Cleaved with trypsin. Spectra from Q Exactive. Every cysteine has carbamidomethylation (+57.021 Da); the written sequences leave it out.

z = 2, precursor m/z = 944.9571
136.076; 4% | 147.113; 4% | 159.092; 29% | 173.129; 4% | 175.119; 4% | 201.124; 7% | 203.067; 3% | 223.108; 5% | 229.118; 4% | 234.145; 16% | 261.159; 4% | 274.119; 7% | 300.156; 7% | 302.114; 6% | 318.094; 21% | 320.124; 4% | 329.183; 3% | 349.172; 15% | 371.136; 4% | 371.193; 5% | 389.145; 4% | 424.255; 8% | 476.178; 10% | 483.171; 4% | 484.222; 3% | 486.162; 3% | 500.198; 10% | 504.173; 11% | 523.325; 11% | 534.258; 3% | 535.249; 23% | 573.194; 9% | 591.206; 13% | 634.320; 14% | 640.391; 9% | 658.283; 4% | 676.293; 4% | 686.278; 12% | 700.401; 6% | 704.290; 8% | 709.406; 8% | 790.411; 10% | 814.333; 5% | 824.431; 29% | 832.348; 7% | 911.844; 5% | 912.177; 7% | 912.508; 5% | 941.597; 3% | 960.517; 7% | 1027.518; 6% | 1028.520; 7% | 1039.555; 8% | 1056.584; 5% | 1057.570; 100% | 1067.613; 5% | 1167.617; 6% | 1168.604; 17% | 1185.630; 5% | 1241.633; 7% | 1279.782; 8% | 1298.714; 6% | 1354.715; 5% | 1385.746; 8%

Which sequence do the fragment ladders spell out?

Precursor m/z = 944.9571, charge = 2+, neutral mass = 1887.900 Da.

y ions: C-terminus first, starting mass water plus a proton (19.018):
y1 147.113: +128.095 = K
y2 234.145: +87.032 = S
y3 349.172: +115.027 = a mass that would fit D
y4 535.249: +186.077 = W
y5 634.320: +99.071 = V
y(n) 790.411: +156.091 = possibly R, or G + V (order not shown)
y(n) 960.517: +170.106 = possibly A + V, or G + L/I (order not shown)
y(n) 1057.570: +97.053 = P
y(n) 1185.630: +128.060 = Q
y(n) 1298.714: +113.084 = L/I
y(n) 1385.746: +87.032 = S
Going from the last y ion to the whole peptide (MH+): 503.16 = a gap (residues unknown)

Here is the b series, read from the N-terminus and starting from a proton (1.007):
b2 203.067: +202.060 = possibly A + M, or D + S (order not shown)
b3 318.094: +115.027 = D
b4 504.173: +186.079 = W
b5 591.206: +87.033 = S
b6 704.290: +113.084 = L/I
b7 832.348: +128.058 = Q

Partial sequence: [gap 202.060]DWSLQP[gap 170.106][gap 156.091]VW[gap 115.027]SK. Any L could be I.

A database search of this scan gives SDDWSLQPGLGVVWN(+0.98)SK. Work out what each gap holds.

202.060 = SD (calculated 202.059)
170.106 = GL (calculated 170.106)
156.091 = GV (calculated 156.090)
115.027 = N(+0.98) (calculated 115.027)
Calculated mass 1887.900 Da; observed 1887.900 Da.

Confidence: very strong
Ions assigned: y1 147.113, Imm-W 159.092, internal-SL-CO 173.129, internal-SL 201.124, b2 203.067, y2 234.145, internal-WS 274.119, internal-DW 302.114, b3 318.094, internal-SLQ 329.183, y3 349.172, internal-DWS-H2O 371.136, internal-DWS 389.145, internal-PGLGV 424.255, a4 476.178, b4-H2O 486.162, b4 504.173, internal-PGLGVV 523.325, y4 535.249, b5-H2O 573.194, b5 591.206, y5 634.320, a6 676.293, b6-H2O 686.278, b6 704.290, y7 790.411, b7-H2O 814.333, b7 832.348, y9 960.517, y10-H2O 1039.555, y10 1057.570, y11-H2O 1167.617, y11-NH3 1168.604, y11 1185.630, y12 1298.714, y13 1385.746